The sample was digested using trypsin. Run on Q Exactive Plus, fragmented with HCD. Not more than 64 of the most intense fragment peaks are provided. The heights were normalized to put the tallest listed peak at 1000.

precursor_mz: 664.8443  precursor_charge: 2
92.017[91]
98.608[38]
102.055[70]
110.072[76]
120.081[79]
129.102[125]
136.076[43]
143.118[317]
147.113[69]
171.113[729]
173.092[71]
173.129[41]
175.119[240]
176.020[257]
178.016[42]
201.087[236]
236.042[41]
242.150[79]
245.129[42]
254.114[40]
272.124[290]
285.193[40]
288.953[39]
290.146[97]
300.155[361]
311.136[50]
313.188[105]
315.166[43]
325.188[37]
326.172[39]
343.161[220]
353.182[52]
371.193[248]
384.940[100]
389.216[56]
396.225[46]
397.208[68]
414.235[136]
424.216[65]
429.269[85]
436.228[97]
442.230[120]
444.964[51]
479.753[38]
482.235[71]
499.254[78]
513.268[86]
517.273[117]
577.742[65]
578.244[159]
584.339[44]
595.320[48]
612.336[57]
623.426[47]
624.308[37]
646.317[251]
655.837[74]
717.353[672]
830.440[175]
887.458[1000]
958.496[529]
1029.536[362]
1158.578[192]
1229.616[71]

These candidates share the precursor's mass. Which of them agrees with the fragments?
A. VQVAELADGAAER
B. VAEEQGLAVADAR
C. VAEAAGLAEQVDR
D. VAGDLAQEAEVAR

The answer is C, VAEAAGLAEQVDR. The number of matched b and y ions is 2 for A, 6 for B, 19 for C and 5 for D.

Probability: 99%
Assigned peaks:
175.119: y1
290.146: y2
389.216: y3
517.273: y4
646.317: y5
717.353: y6
830.440: y7
887.458: y8
958.496: y9
479.753: y9++
1029.536: y10
1158.578: y11
1229.616: y12
171.113: b2
300.155: b3
371.193: b4
442.230: b5
499.254: b6
612.336: b7
353.182: b4-H2O
424.216: b5-H2O
143.118: a2
414.235: a5
584.339: a7
655.837: p-H2O++
173.092: AE-CO internal
201.087: AE internal
242.150: AGL internal
254.114: AEA-H2O internal
272.124: AEA internal
313.188: AAGL internal
343.161: QVD internal
102.055: imm(E)